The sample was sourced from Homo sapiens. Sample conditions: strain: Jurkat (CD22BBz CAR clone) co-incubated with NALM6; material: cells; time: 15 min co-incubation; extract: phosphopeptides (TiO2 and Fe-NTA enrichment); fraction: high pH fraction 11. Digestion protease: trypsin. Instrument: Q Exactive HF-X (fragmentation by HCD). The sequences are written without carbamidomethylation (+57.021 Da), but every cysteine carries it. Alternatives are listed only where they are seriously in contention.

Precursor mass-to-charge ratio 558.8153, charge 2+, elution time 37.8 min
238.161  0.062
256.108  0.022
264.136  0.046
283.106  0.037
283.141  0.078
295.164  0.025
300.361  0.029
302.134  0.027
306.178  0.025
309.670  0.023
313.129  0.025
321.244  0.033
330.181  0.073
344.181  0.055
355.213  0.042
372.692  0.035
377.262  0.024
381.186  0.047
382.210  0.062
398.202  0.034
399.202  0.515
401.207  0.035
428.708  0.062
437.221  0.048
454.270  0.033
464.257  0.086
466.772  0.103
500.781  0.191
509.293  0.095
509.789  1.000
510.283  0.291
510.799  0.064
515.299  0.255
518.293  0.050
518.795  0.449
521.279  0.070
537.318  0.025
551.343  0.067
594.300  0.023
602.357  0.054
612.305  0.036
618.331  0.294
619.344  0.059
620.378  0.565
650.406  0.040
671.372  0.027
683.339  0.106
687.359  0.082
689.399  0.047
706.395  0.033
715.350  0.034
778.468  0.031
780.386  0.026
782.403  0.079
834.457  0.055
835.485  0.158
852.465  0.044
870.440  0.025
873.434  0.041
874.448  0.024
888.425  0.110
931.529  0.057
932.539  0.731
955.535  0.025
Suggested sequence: SPPGQVTEAVK[+4.0251]
Confidence: confident
Could also be: nothing close
Modified residues: a SILAC label on K11
Monoisotopic mass: 1115.6124 Da
Mass error: +3.2 ppm
Intensity explained: 23%
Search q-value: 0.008
Source protein: Aldo-keto reductase family 1 member B1 (AKR1B1, P15121)
Position in protein: 23-33
Protein's organism: Homo sapiens
Measured neutral mass: 1115.616 Da
Order not fixed by the main ion series: V6-E8, A9-K11
Peak assignments: 264.136: b3-H2O, 283.141: int(PGQ), 302.134: int(TEA), 321.244: y3, 382.210: int(PGQV), 401.207: int(VTEA), 466.772: y9^2+, 515.299: y10^2+, 612.305: int(PGQVTE), 650.406: y6, 778.468: y7, 835.485: y8, 932.539: y9